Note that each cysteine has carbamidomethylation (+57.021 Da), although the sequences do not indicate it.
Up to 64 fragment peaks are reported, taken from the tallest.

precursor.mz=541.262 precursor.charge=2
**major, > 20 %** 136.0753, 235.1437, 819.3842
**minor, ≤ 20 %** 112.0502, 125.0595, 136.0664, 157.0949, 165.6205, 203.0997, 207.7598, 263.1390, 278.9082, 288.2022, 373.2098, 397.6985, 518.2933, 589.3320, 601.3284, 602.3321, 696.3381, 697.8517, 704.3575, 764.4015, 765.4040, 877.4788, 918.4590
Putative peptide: YVDDATERL
Est. probability: 99%
Formula: C46H72N12O18 | Intensity explained: 79% | From protein: UDP-N-acetylmuramoyl-tripeptide--D-alanyl-D-alanine ligase (murF, A0A0D8FU40) | Location: 166-174 | Organism: Ferrimicrobium acidiphilum | Neutral mass: 1080.509 Da | Peptide ends: one end was not made by the enzyme | Residues whose order the peaks leave open: T6-E7, R8-L9
Peak identities: 136.0753 (imm(Y)); 235.1437 (a2); 263.1390 (b2); 288.2022 (y2); 518.2933 (y4); 589.3320 (y5); 704.3575 (y6); 819.3842 (y7); 918.4590 (y8)

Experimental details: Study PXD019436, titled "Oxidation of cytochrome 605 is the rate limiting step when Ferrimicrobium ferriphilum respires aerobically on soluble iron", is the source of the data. Sample organism: Ferrimicrobium acidiphilum DSM 19497. Proteolysis was carried out with trypsin. Run on Orbitrap Fusion, fragmented with HCD.